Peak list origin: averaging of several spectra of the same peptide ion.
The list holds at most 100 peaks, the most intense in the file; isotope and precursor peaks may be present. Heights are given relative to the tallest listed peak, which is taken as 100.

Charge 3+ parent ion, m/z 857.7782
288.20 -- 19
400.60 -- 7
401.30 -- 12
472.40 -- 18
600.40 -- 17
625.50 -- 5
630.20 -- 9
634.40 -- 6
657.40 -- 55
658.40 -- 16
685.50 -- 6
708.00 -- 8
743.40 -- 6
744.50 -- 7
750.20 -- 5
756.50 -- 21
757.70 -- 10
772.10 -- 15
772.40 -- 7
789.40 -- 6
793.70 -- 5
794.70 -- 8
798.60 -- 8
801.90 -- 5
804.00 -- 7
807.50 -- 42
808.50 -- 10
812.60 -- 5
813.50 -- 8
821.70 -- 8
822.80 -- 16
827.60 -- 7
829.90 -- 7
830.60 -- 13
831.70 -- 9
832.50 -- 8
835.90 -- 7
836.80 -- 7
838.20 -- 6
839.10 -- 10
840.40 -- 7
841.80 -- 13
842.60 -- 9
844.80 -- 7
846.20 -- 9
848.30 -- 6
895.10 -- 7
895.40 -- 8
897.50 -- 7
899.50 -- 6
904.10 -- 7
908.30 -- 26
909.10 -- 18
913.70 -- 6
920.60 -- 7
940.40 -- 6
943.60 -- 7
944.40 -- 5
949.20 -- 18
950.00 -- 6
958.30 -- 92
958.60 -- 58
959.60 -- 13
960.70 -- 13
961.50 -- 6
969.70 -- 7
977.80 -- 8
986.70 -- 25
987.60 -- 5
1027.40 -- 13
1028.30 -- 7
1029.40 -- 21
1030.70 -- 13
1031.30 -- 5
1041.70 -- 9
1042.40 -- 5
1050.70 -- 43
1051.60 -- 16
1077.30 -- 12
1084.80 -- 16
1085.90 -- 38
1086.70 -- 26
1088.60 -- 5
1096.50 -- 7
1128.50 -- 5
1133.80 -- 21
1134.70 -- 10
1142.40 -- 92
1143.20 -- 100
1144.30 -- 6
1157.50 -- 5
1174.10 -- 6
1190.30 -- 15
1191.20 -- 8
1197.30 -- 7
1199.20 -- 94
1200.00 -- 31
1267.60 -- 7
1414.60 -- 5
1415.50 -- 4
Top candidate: AIVDVHFDPTTAFQASDVGQALLR 99%
Formula: C115H179N31O36; From protein: Agrin (Agrn, P25304); Organism: Rattus norvegicus; Residues whose order the peaks leave open: A1-F7, T10-A12, S16-D17
Fragment assignments: y2 = 288.20 | y3 = 401.30 | y4 = 472.40 | y5 = 600.40 | y6 = 657.40 | y7 = 756.50 | y9 = 958.60 | y15++ = 789.40 | y16++ = 838.20 | y17++ = 895.40 | b8 = 897.50 | b12 = 1267.60 | b12++ = 634.40 | b13++ = 708.00 | b14++ = 772.10 | b15++ = 807.50 | b17++ = 908.30 | b18++ = 958.30 | b19++ = 986.70 | b20++ = 1050.70 | b21++ = 1085.90 | b22++ = 1142.40 | b23++ = 1199.20 | b15-H2O++ = 798.60 | b18-H2O++ = 949.20 | b20-H2O++ = 1041.70 | b22-H2O++ = 1133.80 | b23-H2O++ = 1190.30 | y6 13C = 658.40 | y9 13C = 959.60

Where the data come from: Biological source: Rattus norvegicus. Fragmentation by CID. Fragment m/z values are accurate only to about 0.5.